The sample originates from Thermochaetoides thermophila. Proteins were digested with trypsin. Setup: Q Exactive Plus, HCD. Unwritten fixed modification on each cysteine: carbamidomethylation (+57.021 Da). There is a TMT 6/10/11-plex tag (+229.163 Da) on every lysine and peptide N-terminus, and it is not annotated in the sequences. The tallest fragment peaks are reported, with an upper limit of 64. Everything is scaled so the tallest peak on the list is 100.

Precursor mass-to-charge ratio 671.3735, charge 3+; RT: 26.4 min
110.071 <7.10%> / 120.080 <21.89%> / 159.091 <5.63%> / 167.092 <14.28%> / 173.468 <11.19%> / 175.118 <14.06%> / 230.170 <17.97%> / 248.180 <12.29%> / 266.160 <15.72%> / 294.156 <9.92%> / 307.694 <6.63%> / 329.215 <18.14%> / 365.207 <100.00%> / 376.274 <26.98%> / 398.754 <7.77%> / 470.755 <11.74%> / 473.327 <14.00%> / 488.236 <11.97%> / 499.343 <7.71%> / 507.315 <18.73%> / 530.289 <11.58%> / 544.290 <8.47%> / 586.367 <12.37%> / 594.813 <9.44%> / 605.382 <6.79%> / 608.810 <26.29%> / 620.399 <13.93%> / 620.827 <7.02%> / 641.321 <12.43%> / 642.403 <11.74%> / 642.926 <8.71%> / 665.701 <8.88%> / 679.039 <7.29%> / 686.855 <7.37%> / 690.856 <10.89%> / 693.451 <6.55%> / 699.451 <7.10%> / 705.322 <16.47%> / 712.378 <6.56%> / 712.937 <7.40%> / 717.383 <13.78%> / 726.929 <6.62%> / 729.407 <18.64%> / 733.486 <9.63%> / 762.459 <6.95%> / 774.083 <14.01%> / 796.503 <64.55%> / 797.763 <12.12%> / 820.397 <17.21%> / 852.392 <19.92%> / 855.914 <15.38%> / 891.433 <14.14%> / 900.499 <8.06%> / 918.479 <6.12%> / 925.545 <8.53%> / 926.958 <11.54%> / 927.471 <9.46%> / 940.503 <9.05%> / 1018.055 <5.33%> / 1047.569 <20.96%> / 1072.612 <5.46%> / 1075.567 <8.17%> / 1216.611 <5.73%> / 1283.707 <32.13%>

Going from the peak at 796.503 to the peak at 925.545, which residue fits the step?
That is a gap of 129.042, so it matches glutamate (E) (residue mass 129.043).

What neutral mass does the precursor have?
2011.099 Da; that is (m/z − 1.00728) times 3.

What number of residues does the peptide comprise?
Number of residues: 15.

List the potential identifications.
1. RVEDPNFEPLGQLIR (confidence 99%)

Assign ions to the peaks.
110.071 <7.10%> [none] / 120.080 <21.89%> [imm(F)] / 159.091 <5.63%> [none] / 167.092 <14.28%> [none] / 173.468 <11.19%> [none] / 175.118 <14.06%> [y1] / 230.170 <17.97%> [intact tag] / 248.180 <12.29%> [none] / 266.160 <15.72%> [none] / 294.156 <9.92%> [none] / 307.694 <6.63%> [b3^2] / 329.215 <18.14%> [none] / 365.207 <100.00%> [b4^2] / 376.274 <26.98%> [none] / 398.754 <7.77%> [y7^2] / 470.755 <11.74%> [b6^2] / 473.327 <14.00%> [none] / 488.236 <11.97%> [none] / 499.343 <7.71%> [none] / 507.315 <18.73%> [none] / 530.289 <11.58%> [none] / 544.290 <8.47%> [b7^2] / 586.367 <12.37%> [y5] / 594.813 <9.44%> [none] / 605.382 <6.79%> [none] / 608.810 <26.29%> [b8^2] / 620.399 <13.93%> [none] / 620.827 <7.02%> [none] / 641.321 <12.43%> [none] / 642.403 <11.74%> [none] / 642.926 <8.71%> [none] / 665.701 <8.88%> [p-NH3^3] / 679.039 <7.29%> [none] / 686.855 <7.37%> [none] / 690.856 <10.89%> [none] / 693.451 <6.55%> [none] / 699.451 <7.10%> [y6] / 705.322 <16.47%> [none] / 712.378 <6.56%> [b4-NH3] / 712.937 <7.40%> [none] / 717.383 <13.78%> [none] / 726.929 <6.62%> [none] / 729.407 <18.64%> [b4] / 733.486 <9.63%> [none] / 762.459 <6.95%> [none] / 774.083 <14.01%> [none] / 796.503 <64.55%> [y7] / 797.763 <12.12%> [none] / 820.397 <17.21%> [none] / 852.392 <19.92%> [none] / 855.914 <15.38%> [none] / 891.433 <14.14%> [none] / 900.499 <8.06%> [none] / 918.479 <6.12%> [none] / 925.545 <8.53%> [y8] / 926.958 <11.54%> [none] / 927.471 <9.46%> [none] / 940.503 <9.05%> [b6] / 1018.055 <5.33%> [none] / 1047.569 <20.96%> [none] / 1072.612 <5.46%> [y9] / 1075.567 <8.17%> [none] / 1216.611 <5.73%> [b8] / 1283.707 <32.13%> [y11]